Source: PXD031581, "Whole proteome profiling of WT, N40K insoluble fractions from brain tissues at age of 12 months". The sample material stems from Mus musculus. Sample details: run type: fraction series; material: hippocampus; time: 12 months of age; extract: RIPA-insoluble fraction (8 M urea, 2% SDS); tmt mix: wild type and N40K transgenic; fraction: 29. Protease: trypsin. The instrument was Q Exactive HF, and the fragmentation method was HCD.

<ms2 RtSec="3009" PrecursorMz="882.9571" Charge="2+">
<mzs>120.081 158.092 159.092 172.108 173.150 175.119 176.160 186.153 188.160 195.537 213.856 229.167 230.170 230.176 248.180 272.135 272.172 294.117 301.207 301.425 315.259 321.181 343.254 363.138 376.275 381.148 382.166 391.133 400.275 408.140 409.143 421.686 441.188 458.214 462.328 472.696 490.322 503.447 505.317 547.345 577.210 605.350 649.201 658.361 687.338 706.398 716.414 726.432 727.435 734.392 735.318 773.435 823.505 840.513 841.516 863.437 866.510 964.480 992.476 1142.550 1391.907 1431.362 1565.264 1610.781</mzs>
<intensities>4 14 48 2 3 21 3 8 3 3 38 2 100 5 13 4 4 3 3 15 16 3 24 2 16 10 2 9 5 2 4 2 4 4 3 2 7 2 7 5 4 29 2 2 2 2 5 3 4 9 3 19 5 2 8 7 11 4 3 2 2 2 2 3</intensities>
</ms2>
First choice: [TMT6plex]-LFDEEEGPNEK[TMT6plex]
Confidence: very strong
Modified residues: a TMT 6/10/11-plex tag on the N-terminus and a TMT 6/10/11-plex tag on K11 | Molecular formula: C72[13C]8H123N15[15N]2O27 | Calculated monoisotopic mass: 1763.8983 Da | Precursor mass error: +0.7 ppm | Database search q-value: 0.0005 | Organism: Mus musculus | Observed mass: 1763.900 Da
Peak labels:
mz,ion
120.081,imm. F
230.170,intact tag
315.259,a1+
343.254,b1+
376.275,y1+
462.328,a2+
490.322,b2+
505.317,y2+
605.350,b3+
706.398,a4+
716.414,y4+
734.392,b4+
773.435,y5+
863.437,b5+
964.480,a6+
992.476,b6+
1142.550,y8-H2O+